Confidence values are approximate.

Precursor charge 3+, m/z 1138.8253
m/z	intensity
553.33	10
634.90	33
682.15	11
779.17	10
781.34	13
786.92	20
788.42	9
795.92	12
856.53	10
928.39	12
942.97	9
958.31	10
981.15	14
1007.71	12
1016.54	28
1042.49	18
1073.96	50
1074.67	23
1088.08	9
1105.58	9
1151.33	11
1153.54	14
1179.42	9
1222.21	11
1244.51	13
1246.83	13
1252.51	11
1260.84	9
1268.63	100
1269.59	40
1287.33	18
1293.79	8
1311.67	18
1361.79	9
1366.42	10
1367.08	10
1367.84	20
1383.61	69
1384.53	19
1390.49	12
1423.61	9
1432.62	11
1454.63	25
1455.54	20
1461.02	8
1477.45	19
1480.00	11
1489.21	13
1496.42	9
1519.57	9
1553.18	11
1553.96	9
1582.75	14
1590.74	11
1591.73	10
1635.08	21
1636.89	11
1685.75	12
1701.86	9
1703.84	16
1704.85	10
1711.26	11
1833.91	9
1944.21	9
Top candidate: EHMPTLEEFFEEAIEQADPENM(ox)VENEYK
Confidence in the match: confident
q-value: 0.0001 | Source protein: THO complex subunit 1 (THOC1, Q96FV9) | Location: 458-485 | Measured neutral mass: 3413.454 Da | Residues the ladder does not order: E1-P4, T5-F9, F10-E11, P19-E20, N25-E26, Y27-K28
Matched peaks: 553.33 (y4+), 781.34 (y6+), 928.39 (y7+), 1042.49 (y8+), 1268.63 (y10+), 634.90 (y10++), 1383.61 (y11+), 1454.63 (y12+), 1582.75 (y13+), 856.53 (y14++), 1151.33 (y19++), 1461.02 (y24++), 1390.49 (b11+), 1519.57 (b12+), 1590.74 (b13+), 795.92 (b13++), 1703.84 (b14+), 981.15 (b16++), 1016.54 (b17++), 1073.96 (b18++), 1367.08 (b23++), 1553.18 (b26++), 1153.54 (y9-H2O+), 1685.75 (b14-H2O+), 1007.71 (b17-H2O++), 1269.59 (y10+ isotope), 1384.53 (y11+ isotope), 1455.54 (y12+ isotope), 1591.73 (b13+ isotope), 1704.85 (b14+ isotope)

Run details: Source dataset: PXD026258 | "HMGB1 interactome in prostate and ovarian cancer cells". The sample derives from Homo sapiens. Sample details: strain: PC-3; material: cancer cells; treatment: anti-THOC5 immunoprecipitation. Enzymatic digestion was performed using trypsin. The mass spectrometer used was LTQ Orbitrap Velos, with CID as the fragmentation method. The fragment scans are low resolution (about ±0.5 m/z).